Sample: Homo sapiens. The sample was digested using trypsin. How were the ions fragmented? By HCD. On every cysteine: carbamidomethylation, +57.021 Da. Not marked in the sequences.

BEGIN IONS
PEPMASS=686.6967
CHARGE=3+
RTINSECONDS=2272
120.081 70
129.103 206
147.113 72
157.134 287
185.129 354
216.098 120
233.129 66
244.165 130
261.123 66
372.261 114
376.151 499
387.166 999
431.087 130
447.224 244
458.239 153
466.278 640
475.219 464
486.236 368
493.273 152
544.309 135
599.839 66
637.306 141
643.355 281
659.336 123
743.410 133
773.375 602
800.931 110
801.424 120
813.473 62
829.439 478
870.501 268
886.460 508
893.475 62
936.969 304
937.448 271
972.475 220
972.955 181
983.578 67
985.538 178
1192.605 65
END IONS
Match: LASQGDSISSQLGPIHPPPR as its M+1 isotope
Chance of being right: 90%
Share of listed intensity explained: 30%
Backbone bonds with an ion: 10 of 19
Source protein: Far upstream element-binding protein 2 (KHSRP, Q92945)
Protein positions: 123-142
Organism: Homo sapiens
Neutral mass: 2057.068 Da (M+1 peak)
Marked peaks: 466.278 -> y4; 829.439 -> y16²⁺; 185.129 -> b2; 157.134 -> a2; 643.355 -> y12²⁺; 870.501 -> y8; 743.410 -> y14²⁺; 244.165 -> a3; 800.931 -> y15²⁺; 983.578 -> y9; 599.839 -> y11²⁺; 813.473 -> y7